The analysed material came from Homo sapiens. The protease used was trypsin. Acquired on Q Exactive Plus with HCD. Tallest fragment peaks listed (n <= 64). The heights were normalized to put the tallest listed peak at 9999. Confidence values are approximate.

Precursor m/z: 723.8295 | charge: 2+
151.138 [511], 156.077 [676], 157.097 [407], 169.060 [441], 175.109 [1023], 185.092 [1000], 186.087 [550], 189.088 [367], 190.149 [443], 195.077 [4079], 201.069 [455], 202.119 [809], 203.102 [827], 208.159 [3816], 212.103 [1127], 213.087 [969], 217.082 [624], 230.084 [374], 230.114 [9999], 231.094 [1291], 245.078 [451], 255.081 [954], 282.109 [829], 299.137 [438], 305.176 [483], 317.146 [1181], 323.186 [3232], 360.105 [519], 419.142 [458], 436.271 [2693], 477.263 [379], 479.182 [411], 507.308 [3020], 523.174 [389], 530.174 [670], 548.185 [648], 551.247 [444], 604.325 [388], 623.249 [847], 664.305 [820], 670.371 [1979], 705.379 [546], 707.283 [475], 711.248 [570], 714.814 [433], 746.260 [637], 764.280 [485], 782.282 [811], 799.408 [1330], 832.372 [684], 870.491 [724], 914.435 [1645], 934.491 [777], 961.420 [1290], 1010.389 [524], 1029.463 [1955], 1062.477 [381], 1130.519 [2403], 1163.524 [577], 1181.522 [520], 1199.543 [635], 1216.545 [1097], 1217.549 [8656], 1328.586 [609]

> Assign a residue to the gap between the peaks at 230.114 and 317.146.
Taking the difference yields 87.032, in agreement with serine (S), residue mass 87.032.

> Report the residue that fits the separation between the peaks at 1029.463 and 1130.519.
The observed gap, 101.056, agrees with the residue mass of threonine (T), 101.048.

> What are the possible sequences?
* TQSTDDEYALDGK(+4)	99%

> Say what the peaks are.
151.138 = y1; 189.088 = int(ST); 190.149 = y2-H2O; 202.119 = a2; 208.159 = y2; 212.103 = b2-H2O; 213.087 = b2-NH3; 217.082 = int(TD); 230.114 = b2; 245.078 = int(DE); 299.137 = b3-H2O; 305.176 = y3-H2O; 317.146 = b3; 323.186 = y3; 360.105 = int(DDE); 419.142 = int(STDD); 436.271 = y4; 507.308 = y5; 664.305 = y12-H2O²⁺; 670.371 = y6; 799.408 = y7; 914.435 = y8; 1029.463 = y9; 1130.519 = y10; 1199.543 = y11-H2O; 1217.549 = y11; 1328.586 = y12-NH3

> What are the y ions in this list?
y1, y2, y3, y4, y5, y6, y7, y8, y9, y10 and y11.

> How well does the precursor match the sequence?
Referenced to the computed m/z of 723.8303, the error is -1.1 ppm.

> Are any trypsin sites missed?
No, none.